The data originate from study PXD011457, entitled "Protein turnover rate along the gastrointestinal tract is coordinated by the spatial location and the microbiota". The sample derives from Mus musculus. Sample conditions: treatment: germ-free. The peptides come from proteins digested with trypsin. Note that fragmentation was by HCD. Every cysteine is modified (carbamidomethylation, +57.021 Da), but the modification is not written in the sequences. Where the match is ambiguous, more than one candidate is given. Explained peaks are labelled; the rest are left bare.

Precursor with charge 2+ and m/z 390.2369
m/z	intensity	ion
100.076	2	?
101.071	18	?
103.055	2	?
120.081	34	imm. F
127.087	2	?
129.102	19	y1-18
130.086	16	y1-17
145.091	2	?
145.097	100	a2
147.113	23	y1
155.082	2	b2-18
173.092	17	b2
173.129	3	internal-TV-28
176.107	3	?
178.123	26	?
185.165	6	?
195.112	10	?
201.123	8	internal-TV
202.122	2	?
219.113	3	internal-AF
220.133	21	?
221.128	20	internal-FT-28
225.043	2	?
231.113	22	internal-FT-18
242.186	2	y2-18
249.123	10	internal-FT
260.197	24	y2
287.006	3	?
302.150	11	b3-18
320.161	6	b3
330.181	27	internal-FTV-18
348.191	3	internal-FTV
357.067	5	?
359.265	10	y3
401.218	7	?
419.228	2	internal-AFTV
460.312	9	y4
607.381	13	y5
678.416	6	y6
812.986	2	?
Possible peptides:
1. TAFTVIK | 0.99
Modifications: none; Calculated monoisotopic mass: 778.4589 Da; Explained intensity: 78%; Source protein: Calcium-activated chloride channel regulator 1 (Clca1, Q9D7Z6); Protein positions: 392-398; Taxon: Mus musculus; Residues whose order the peaks leave open: none